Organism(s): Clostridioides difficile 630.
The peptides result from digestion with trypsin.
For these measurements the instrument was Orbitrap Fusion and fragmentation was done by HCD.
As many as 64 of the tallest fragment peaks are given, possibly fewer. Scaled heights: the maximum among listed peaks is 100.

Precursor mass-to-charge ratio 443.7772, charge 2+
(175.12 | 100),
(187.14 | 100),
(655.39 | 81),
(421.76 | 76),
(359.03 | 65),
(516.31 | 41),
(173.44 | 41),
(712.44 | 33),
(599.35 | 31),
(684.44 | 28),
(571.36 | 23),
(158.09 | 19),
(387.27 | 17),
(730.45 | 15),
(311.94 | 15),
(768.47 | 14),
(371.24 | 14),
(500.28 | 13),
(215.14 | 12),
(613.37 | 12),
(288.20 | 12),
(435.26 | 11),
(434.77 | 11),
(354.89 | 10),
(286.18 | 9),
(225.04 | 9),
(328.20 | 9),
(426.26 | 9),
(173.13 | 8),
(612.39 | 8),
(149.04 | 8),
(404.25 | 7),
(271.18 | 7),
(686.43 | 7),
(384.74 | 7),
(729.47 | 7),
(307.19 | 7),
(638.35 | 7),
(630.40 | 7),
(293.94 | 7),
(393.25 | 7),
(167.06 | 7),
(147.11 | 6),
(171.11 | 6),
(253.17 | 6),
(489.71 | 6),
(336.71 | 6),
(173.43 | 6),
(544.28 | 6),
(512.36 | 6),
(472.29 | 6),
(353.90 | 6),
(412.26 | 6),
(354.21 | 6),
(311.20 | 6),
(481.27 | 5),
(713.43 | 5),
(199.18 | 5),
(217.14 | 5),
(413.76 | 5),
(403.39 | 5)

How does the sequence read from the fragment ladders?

Charge 2+ and m/z 443.7772 put the neutral mass of the precursor at 885.540 Da.

y ladder (C-terminus first), start = water + proton (19.018):
y1 175.12: +156.10 = R
y2 288.20: +113.08 = L/I
y3 387.27: +99.07 = V
y4 516.31: +129.04 = E
Whole peptide (MH+) minus the last y ion: 370.24 = residues left unassigned

b ions in order from the N-terminus, measured from a proton (1.007):
b2 215.14: +214.13 = a gap, perhaps L/I + T
b3 371.24: +156.10 = R
b4 500.28: +129.04 = E
b5 599.35: +99.07 = V
b6 712.44: +113.09 = L/I
Step from the final b ion to the whole peptide (MH+ - H2O): 156.10 = R

That gives [gap 214.13]REVLR; these steps do not settle the rest. Each L may be isoleucine.

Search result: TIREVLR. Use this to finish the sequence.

214.13 = TI (calculated 214.132)
Whole peptide: calculated 885.540 Da, measured 885.540.

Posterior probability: 99%
Annotated peaks: y1 +R = 175.12 | y2 +L = 288.20 | y3 +V = 387.27 | y4 +E = 516.31 | y5^2 +R = 336.71 | y6^2 +I = 393.25 | b2 +TI = 215.14 | b3 +R = 371.24 | b4 +E = 500.28 | b5 +V = 599.35 | b6 +L = 712.44 | y1-NH3 = 158.09 | y2-NH3 = 271.18 | y5-NH3 = 655.39 | y5-NH3^2 = 328.20 | y6-NH3 = 768.47 | y6-NH3^2 = 384.74 | b3-NH3 = 354.21 | a2 = 187.14 | a4 = 472.29 | a5 = 571.36 | a6 = 684.44 | prec-H2O^2 = 434.77 | prec-NH3^2 = 435.26